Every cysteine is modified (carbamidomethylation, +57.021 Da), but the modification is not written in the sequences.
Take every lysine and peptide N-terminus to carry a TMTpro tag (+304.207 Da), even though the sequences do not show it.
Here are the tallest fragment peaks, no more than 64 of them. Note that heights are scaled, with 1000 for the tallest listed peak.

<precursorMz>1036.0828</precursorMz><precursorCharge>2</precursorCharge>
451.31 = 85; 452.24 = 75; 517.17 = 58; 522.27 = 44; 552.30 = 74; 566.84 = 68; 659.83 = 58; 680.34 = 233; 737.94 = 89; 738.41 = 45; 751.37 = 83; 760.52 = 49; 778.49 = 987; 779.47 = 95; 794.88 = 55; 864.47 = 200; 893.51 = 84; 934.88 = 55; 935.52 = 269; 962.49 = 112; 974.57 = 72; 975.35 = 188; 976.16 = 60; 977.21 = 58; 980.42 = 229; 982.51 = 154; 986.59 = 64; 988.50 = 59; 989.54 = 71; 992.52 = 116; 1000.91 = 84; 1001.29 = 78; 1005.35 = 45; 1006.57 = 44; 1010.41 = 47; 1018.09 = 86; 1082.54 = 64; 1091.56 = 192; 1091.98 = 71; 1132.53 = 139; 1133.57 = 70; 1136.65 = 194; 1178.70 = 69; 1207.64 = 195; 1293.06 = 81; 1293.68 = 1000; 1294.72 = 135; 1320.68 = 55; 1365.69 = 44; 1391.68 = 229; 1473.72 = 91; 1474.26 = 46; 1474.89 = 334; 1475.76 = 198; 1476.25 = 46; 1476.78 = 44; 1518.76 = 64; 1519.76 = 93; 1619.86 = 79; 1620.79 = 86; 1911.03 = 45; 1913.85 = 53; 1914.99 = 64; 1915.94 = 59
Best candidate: FLDALAGVSDPETK
Match confidence: confident, 99%
PTMs: only the fixed ones | Formula: C81[13C]14H153N17[15N]4O29 | Mass error: +0.8 ppm | Intensity explained: 62% | Backbone bonds with an ion: 11 of 13 | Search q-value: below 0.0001 | Neutral mass: 2070.151 Da
Matched peaks: 451.31 = y1; 452.24 = b1; 552.30 = y2; 680.34 = b3; 751.37 = b4; 778.49 = y4; 779.47 = y4 13C; 864.47 = b5; 893.51 = y5; 935.52 = b6; 962.49 = y6-H2O; 974.57 = b7-H2O; 980.42 = y6; 992.52 = b7; 1091.56 = b8; 1136.65 = y8; 1178.70 = b9; 1207.64 = y9; 1293.68 = b10; 1294.72 = b10 13C; 1320.68 = y10; 1391.68 = y11; 1519.76 = b12; 1619.86 = y13; 1620.79 = b13

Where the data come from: The sample analysed here came from Streptomyces formicae. Sample conditions: material: whole-cell biomass; medium: SFM agar; time: 5 days growth. The enzyme used for digestion was trypsin. Acquisition: CID on Orbitrap Eclipse. Fragment tolerance: 0.5 m/z.